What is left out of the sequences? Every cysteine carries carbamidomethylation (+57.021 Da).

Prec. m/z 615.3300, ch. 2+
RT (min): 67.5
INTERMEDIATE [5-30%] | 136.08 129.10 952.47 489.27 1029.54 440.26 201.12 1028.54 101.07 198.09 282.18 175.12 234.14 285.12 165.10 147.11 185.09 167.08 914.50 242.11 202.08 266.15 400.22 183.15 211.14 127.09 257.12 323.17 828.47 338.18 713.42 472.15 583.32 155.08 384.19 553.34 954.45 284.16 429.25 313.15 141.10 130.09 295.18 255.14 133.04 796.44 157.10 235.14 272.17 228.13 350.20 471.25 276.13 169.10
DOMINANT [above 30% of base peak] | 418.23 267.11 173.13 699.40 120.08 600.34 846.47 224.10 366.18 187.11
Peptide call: (+43.01)-GPSVFPLAPSSK
Certainty: 90%
Modifications: carbamylation on the N-terminus
Formula: C56H88N14O17
Theoretical neutral mass: 1228.6452 Da
Mass error: +0.2 ppm
Intensity explained: 58%
Backbone bonds with an ion: 8 of 11
Precursor neutral mass: 1228.645 Da
Stretches of unproven order: G1-P2, P6-L7, P9-S10
Explained peaks: 147.11: y1, 234.14: y2, 418.23: y4, 489.27: y5, 699.40: y7, 350.20: y7^2+, 846.47: y8, 198.09: b2, 285.12: b3, 384.19: b4, 129.10: y1-18, 130.09: y1-17, 400.22: y4-18, 471.25: y5-18, 267.11: b3-18, 366.18: b4-18, 257.12: a3, 141.10: internal-AP-28, 157.10: internal-PS-28, 167.08: internal-PS-18, 169.10: internal-AP, 183.15: internal-PL-28, 185.09: internal-PS, 187.11: internal-SV, 211.14: internal-PL, 266.15: internal-PSV-18, 282.18: internal-PLA, 284.16: internal-PSV, 429.25: internal-FPLA, 120.08: imm(F)

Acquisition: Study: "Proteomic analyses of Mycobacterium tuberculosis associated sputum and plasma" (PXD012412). Species listed for the study: Mycobacterium tuberculosis and Homo sapiens. enzyme=trypsin. The fragmentation method was HCD, and the measurements were made on Q Exactive.